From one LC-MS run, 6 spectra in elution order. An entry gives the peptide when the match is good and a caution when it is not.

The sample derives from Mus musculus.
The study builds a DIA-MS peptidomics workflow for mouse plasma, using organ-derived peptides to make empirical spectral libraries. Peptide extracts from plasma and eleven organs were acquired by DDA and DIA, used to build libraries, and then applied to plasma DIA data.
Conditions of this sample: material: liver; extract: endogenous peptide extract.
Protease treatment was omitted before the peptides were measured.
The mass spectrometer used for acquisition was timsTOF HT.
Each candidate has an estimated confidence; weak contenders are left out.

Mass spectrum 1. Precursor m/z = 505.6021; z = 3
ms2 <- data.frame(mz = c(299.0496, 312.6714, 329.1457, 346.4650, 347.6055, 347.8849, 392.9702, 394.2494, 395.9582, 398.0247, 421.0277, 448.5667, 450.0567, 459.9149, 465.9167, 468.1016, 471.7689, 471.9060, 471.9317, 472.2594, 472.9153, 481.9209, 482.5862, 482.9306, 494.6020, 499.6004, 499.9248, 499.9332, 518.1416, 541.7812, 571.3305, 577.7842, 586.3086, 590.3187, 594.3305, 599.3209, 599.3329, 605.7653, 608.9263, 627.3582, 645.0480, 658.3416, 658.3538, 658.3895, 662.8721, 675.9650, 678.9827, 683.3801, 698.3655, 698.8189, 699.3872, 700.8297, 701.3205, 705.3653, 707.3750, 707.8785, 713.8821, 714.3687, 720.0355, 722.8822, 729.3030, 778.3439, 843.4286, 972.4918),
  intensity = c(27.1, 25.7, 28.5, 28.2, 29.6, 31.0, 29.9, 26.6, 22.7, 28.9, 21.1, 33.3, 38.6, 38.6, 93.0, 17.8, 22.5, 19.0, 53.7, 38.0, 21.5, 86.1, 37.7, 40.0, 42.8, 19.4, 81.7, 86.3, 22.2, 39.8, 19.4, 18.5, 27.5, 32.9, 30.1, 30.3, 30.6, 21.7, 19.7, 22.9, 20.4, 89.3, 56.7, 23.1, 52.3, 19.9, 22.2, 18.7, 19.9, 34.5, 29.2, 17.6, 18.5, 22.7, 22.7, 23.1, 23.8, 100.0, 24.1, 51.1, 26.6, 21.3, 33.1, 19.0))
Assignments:
481.9209	y12(3+)
499.9248	precursor-NH3(3+)
658.3538	y11(2+)
329.1457	b3
658.3895	y6
698.3655	b12(2+)
499.6004	precursor-H2O(3+)
Interpretation: AQEDREKGQKPKT (90%)
Bond coverage: 5 of 12

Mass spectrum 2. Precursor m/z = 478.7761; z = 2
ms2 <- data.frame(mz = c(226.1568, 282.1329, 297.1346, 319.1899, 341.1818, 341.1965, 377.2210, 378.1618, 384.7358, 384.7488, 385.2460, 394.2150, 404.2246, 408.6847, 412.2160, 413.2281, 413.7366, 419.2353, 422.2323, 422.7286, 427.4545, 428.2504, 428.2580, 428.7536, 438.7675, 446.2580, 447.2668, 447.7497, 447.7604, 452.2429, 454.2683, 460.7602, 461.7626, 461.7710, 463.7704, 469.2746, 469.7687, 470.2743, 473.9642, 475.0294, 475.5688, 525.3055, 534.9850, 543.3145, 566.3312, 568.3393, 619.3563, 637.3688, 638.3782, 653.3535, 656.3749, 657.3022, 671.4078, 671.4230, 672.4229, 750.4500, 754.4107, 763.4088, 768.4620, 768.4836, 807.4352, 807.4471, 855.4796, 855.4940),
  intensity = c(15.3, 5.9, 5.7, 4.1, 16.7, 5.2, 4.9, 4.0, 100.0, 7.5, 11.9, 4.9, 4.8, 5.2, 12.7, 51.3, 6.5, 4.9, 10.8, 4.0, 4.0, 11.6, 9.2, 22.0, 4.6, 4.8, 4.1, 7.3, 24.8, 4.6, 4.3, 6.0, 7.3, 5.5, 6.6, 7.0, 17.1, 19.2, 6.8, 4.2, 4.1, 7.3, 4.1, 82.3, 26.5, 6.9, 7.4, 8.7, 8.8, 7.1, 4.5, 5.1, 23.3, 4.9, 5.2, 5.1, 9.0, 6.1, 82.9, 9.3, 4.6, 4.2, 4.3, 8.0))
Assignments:
384.7358	y7(2+)
768.4620	y7
543.3145	y5
413.2281	b8(2+)
566.3312	PKPDK internal
671.4078	y6
470.2743	precursor-H2O(2+) isotope
469.7687	precursor-H2O(2+)
341.1818	KPD internal
226.1568	PK internal
412.2160	PDKA internal
428.2504	y8(2+)
754.4107	b7
637.3688	PKPDKA internal
855.4940	y8
525.3055	y5-H2O
469.2746	KPDK internal
750.4500	y7-H2O
446.2580	y4
404.2246	b8-H2O(2+)
807.4352	b8-H2O
Interpretation: TSPKPDKAL (99%)
Bond coverage: 7 of 8

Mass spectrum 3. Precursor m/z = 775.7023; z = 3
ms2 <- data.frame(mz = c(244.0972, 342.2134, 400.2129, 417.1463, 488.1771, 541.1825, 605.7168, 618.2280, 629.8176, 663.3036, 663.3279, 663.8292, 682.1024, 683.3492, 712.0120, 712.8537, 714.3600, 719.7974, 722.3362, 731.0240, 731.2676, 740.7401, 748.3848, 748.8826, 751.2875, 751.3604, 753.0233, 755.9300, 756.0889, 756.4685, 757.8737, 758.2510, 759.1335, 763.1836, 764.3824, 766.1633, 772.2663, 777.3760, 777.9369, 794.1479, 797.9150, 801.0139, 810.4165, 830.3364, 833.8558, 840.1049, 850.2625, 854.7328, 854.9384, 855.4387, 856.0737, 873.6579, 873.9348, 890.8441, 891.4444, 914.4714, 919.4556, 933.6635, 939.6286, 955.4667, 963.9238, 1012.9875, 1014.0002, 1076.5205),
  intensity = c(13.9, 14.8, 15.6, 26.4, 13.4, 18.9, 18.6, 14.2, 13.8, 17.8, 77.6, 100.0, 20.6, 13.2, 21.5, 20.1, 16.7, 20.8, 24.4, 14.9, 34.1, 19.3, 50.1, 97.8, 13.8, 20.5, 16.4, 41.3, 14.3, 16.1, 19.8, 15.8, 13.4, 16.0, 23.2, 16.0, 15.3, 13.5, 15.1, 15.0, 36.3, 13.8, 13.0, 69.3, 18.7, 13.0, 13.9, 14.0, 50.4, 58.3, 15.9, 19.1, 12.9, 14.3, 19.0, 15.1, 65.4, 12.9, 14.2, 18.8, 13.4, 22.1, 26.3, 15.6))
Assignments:
663.8292	y12(2+) isotope
663.3279	y12(2+)
830.3364	b7
919.4556	y17(2+)
855.4387	y16(2+) isotope
854.9384	y16(2+)
748.3848	y14(2+)
797.9150	y15(2+)
731.2676	b6
417.1463	b3
712.8537	y13(2+)
1076.5205	y20(2+)
488.1771	b4
810.4165	y7-H2O
Interpretation: [+42.0106]-MQDAENVAVPEAAEERAEPAR (90%)
Bond coverage: 8 of 20

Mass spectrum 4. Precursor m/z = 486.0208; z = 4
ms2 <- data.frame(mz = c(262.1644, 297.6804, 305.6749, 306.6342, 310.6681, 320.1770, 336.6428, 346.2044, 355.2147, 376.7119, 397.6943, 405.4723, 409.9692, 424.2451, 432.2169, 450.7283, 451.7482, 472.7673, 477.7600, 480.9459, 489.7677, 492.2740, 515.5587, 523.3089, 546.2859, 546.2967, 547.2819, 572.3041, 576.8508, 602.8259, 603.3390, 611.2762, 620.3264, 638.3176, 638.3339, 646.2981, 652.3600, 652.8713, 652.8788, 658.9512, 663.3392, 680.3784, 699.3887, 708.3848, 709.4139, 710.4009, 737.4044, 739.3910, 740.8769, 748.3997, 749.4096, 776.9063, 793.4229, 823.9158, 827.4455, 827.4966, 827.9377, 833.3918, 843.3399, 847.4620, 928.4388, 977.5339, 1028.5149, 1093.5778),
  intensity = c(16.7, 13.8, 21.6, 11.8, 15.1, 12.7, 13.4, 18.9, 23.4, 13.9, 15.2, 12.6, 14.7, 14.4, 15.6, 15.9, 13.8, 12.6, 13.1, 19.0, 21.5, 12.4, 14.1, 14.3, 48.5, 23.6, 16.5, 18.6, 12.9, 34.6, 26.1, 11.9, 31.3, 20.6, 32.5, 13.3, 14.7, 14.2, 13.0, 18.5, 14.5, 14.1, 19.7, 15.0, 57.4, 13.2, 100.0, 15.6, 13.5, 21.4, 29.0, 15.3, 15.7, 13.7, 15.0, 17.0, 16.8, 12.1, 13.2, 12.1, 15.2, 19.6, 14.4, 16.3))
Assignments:
737.4044	b7
546.2859	y9(2+)
602.8259	y10(2+)
638.3339	b6
620.3264	b6-H2O
748.3997	b14(2+)
699.3887	y5-NH3
977.5339	y8
739.3910	b14-H2O(2+)
310.6681	b6-H2O(2+)
652.3600	y11(2+)
Interpretation: GHRTVSVLNGGFRNWLK (90%)
Bond coverage: 5 of 16

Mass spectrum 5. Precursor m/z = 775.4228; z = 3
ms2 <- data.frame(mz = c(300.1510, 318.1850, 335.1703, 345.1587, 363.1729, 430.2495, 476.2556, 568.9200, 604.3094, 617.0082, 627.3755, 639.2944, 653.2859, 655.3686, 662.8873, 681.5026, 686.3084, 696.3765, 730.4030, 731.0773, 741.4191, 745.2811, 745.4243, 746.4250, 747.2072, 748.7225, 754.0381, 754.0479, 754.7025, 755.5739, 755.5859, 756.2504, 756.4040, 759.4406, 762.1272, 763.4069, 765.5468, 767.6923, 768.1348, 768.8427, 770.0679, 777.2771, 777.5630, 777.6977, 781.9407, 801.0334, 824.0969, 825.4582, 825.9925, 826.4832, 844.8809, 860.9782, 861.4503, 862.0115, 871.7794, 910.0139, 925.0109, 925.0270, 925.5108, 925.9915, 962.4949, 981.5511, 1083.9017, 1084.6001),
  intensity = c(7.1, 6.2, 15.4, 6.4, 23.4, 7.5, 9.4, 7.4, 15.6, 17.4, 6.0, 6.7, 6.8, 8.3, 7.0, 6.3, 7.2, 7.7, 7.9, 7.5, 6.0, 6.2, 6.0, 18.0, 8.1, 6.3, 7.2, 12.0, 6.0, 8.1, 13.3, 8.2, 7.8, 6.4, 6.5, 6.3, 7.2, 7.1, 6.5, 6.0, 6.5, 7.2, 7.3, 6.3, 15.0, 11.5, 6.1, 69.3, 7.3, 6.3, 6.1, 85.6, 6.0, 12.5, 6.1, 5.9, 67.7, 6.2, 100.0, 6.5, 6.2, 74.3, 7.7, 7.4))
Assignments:
925.5108	y18(2+) isotope
860.9782	y17(2+)
981.5511	y19(2+)
825.4582	y16(2+)
925.0109	y18(2+)
746.4250	y14(2+)
604.3094	b6
781.9407	y15(2+)
476.2556	b5
345.1587	b4-H2O
Interpretation: SAGFLQASASDVVVVHGRRTPIG (90%)
Bond coverage: 6 of 22

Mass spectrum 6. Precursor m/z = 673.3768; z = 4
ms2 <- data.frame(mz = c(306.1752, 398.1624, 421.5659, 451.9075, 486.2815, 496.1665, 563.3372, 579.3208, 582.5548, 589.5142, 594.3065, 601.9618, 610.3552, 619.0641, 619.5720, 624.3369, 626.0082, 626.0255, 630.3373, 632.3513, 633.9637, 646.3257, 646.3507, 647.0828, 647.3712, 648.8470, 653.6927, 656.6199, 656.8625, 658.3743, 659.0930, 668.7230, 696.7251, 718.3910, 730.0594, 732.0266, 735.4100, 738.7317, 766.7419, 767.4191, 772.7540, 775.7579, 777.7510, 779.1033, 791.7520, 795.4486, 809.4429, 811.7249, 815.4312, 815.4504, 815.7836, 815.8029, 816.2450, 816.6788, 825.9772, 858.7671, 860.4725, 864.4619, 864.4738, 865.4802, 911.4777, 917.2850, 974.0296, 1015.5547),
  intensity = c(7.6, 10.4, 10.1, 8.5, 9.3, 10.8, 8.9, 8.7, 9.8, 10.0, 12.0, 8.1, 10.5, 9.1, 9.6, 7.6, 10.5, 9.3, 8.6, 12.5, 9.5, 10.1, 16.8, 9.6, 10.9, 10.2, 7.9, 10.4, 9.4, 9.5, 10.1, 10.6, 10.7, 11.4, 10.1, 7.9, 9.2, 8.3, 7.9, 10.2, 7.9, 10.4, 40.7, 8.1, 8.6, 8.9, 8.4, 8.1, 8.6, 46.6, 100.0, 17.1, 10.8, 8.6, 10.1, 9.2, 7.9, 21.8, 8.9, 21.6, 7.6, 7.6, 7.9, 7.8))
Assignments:
815.4504	b7
777.7510	y20(3+)
696.7251	y18(3+)
626.0082	y16(3+)
767.4191	y13(2+)
486.2815	b8(2+)
864.4738	y22(3+)
579.3208	b10(2+)
Interpretation: VFLENVIRDAVTYTEHAKRKTVT (75%)